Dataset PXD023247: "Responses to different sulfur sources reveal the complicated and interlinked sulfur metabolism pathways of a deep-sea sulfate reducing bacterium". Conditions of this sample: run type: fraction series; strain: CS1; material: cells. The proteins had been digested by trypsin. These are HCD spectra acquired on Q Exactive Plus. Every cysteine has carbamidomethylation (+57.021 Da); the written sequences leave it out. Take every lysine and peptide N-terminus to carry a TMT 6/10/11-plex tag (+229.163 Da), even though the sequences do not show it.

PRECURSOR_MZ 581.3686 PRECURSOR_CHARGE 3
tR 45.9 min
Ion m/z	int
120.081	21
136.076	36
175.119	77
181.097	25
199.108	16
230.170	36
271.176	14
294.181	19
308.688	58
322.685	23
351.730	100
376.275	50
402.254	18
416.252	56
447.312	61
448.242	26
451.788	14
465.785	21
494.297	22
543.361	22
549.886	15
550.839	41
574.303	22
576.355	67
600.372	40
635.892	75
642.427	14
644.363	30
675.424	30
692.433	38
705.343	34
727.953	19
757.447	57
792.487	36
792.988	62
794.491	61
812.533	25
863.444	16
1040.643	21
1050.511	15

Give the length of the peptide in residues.
Length: 12 residues.

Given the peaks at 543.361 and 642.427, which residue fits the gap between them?
The separation is 99.066, consistent with valine (V) at residue mass 99.068.

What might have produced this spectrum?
{"KDEVGLVALALR": "99%"}

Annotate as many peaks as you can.
175.12	y1
230.17	cleaved tag
271.18	y2-NH3
351.73	b2²⁺
416.25	b3²⁺
465.79	b4²⁺
494.30	b5²⁺
543.36	y5
550.84	b6²⁺
600.37	b7²⁺
635.89	b8²⁺
642.43	y6
692.43	b9²⁺
727.95	b10²⁺
812.53	y8
1040.64	y10

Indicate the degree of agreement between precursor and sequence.
Calculated m/z: 581.3695; error: -1.6 ppm.